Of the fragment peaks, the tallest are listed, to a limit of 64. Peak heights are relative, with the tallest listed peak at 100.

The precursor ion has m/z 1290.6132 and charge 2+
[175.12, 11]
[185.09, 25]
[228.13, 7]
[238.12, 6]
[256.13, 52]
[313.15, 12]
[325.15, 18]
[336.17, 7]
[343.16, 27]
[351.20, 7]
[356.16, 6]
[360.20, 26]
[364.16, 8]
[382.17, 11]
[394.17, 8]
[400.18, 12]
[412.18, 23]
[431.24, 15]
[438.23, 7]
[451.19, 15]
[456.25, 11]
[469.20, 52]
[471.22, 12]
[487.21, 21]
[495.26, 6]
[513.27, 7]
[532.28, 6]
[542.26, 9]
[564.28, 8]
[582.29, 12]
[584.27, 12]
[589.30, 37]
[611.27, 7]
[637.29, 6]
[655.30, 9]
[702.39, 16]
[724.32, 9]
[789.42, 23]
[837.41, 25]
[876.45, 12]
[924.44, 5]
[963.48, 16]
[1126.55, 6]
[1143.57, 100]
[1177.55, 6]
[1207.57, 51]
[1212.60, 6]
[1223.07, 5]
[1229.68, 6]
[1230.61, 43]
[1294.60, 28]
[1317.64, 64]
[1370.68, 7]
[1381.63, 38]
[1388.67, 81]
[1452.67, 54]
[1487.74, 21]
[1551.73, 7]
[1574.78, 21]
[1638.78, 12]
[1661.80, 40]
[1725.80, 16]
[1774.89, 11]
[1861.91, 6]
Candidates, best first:
  (+42.01)-AAASSGPASLSSVASSPM(+15.99)SSSLGTAGQR: very strong
Modifications: acetylation on the N-terminus and oxidation on M18
Molecular formula: C103H174N32O43S
Monoisotopic mass: 2579.2133 Da
Explained intensity: 86%
Backbone bonds with an ion: 22 of 27
From protein: SH3 domain-containing kinase-binding protein 1 (Sh3kbp1, Q8R550)
Protein positions: 601-628
Observed mass: 2579.212 Da
Annotation: 175.12 is y1+, 360.20 is y3+, 431.24 is y4+, 532.28 is y5+, 589.30 is y6+, 702.39 is y7+, 789.42 is y8+, 876.45 is y9+, 963.48 is y10+, 1207.57 is y12+, 1294.60 is y13+, 1381.63 is y14+, 1452.67 is y15+, 1551.73 is y16+, 1638.78 is y17+, 1725.80 is y18+, 185.09 is b2+, 256.13 is b3+, 343.16 is b4+, 487.21 is b6+, 584.27 is b7+, 655.30 is b8+, 1143.57 is y12-CH4SO+, 1230.61 is y13-CH4SO+, 1317.64 is y14-CH4SO+, 1388.67 is y15-CH4SO+, 1487.74 is y16-CH4SO+, 1574.78 is y17-CH4SO+, 1661.80 is y18-CH4SO+, 1774.89 is y19-CH4SO+, 1861.91 is y20-CH4SO+, 238.12 is b3-H2O+, 325.15 is b4-H2O+, 412.18 is b5-H2O+, 469.20 is b6-H2O+, 637.29 is b8-H2O+, 724.32 is b9-H2O+, 837.41 is b10-H2O+, 924.44 is b11-H2O+, 228.13 is a3+, 313.15 is int(SGPA), 456.25 is int(PASLS)

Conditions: The sample material stems from Mus musculus. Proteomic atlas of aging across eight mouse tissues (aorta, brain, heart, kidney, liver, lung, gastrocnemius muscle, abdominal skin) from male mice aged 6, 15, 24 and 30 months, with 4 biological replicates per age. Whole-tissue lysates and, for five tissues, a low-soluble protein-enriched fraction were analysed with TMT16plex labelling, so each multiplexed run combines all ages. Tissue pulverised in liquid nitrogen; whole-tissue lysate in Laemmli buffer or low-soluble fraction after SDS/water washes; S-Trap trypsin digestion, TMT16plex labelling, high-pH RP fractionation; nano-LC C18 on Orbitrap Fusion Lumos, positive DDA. Conditions of this sample: strain: C57BL/6J; genotype: wild type; mixed in run: ages 6, 15, 24 and 30 months. Digested with trypsin. The spectra were recorded on Orbitrap Fusion Lumos.